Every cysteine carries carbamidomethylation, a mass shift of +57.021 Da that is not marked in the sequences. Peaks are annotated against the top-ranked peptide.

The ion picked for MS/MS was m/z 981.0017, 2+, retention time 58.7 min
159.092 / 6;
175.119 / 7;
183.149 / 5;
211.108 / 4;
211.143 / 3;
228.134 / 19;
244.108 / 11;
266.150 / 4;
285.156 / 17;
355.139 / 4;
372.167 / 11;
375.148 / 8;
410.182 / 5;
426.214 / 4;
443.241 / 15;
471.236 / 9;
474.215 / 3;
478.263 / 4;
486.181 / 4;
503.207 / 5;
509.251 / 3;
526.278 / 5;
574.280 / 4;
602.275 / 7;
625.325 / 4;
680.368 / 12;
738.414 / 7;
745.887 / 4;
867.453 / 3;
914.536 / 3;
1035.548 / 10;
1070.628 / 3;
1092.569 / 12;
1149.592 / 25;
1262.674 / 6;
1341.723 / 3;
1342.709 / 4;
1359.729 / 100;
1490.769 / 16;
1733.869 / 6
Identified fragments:
- y1 +R, 175.119
- y4 +TTT, 478.263
- y5 +F, 625.325
- y6 +L, 738.414
- y7 +E, 867.453
- y9 +PA, 1035.548
- y10 +G, 1092.569
- y11 +G, 1149.592
- y12 +L, 1262.674
- y13 +P, 1359.729
- y13(2+), 680.368
- y14 +M, 1490.769
- y14(2+), 745.887
- y16 +GW, 1733.869
- b2 +VQ, 228.134
- b3 +G, 285.156
- b4 +W, 471.236
- b5 +M, 602.275
- y13-18, 1341.723
- y13-17, 1342.709
- b2-17, 211.108
- a4, 443.241
- a5, 574.280
- internal-PL-28, 183.149
- internal-PL, 211.143
- internal-GW, 244.108
- internal-QGW, 372.167
- internal-GWM, 375.148
- internal-QGWM, 503.207
- W immonium, 159.092
Sequence: VQGWMPLGGPAELFTTTR
Reliability: 99%
Other possibilities: -
Calculated mass: 1959.9877 Da
Protein: Alkanesulfonate monooxygenase (FMNH2-dependent aliphatic sulfonate monooxygenase 1) (FRAAL3305, Q0RKK9)
Protein positions: 198-215
Species: Frankia alni
Measured neutral mass: 1959.989 Da

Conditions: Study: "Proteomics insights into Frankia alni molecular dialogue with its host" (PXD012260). Sample: Frankia alni ACN14a. Proteomic profiling of the nitrogen-fixing actinobacterium Frankia alni ACN14a to define proteins involved in its molecular dialogue with its actinorhizal plant host. The sample: strain: ACN14a. Protease for the digest: trypsin. Which instrument? Q Exactive.